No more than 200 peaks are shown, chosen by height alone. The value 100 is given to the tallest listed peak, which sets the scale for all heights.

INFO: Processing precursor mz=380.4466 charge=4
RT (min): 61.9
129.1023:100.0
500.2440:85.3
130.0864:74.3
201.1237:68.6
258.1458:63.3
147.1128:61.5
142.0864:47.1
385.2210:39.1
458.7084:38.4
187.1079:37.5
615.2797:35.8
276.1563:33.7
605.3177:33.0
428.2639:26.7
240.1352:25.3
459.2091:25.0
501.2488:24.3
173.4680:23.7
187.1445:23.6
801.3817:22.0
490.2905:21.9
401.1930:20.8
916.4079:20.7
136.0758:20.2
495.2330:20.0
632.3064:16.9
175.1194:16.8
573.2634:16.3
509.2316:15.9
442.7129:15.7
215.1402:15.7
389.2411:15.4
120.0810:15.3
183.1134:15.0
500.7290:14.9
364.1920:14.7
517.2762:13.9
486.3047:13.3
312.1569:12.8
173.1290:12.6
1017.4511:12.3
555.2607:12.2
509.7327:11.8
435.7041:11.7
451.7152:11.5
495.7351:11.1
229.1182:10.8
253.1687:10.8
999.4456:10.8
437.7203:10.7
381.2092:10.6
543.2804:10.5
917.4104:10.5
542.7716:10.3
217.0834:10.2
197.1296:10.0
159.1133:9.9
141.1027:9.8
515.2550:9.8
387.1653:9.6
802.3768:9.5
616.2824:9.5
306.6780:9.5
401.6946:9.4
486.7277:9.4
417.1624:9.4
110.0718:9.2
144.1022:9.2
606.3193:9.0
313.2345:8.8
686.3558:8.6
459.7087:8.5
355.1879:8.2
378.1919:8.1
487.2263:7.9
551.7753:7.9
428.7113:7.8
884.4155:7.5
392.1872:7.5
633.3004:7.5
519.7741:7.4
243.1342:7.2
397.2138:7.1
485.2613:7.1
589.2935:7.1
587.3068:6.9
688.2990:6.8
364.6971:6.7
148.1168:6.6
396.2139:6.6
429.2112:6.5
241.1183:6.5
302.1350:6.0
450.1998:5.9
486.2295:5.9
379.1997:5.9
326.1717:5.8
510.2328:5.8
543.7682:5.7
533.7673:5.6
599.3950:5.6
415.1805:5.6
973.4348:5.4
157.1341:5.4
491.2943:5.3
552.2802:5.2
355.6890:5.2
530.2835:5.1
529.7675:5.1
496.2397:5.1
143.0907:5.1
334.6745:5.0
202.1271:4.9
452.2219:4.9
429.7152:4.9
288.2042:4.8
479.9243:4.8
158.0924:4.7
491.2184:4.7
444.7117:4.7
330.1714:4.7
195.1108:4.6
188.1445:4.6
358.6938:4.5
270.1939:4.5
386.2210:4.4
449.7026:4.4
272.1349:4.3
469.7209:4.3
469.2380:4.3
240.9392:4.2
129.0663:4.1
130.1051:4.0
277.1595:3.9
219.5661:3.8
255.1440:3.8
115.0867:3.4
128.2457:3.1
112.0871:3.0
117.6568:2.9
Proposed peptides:
#1 LDLRDDK(cm)DTIEK | moderate, 75%
Measured neutral mass: 1517.757 Da
Annotated peaks:
imm R-NH3 112.0871
y1-H2O 129.1023
y1-NH3 130.0864
y1-H2O M+1 130.1051
y1 147.1128
y1 M+1 148.1168
a2 201.1237
a2 M+1 202.1271
b2 229.1182
y2-H2O 258.1458
y2 276.1563
y2 M+1 277.1595
int DLR 385.2210
int DLR M+1 386.2210
int RDD 387.1653
y3 389.2411
y6++ 396.2139
int DDK(cm) 417.1624
int DTIE 459.2091
y11+++ 469.2380
y4 490.2905
y4 M+1 491.2943
b8++ 515.2550
int RDDK(cm) 573.2634
y5-H2O 587.3068
y9++ 589.2935
y5 605.3177
y5 M+1 606.3193

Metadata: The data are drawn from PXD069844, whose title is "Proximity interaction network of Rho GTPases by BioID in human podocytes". Derived from Homo sapiens. Sample conditions: material: immortalized podocytes, streptavidin pulldown; treatment: BioID bait Rac1; genotype: nucleotide-free mutant. Enzymatic digestion was performed using trypsin. Analysis was carried out on Orbitrap Fusion.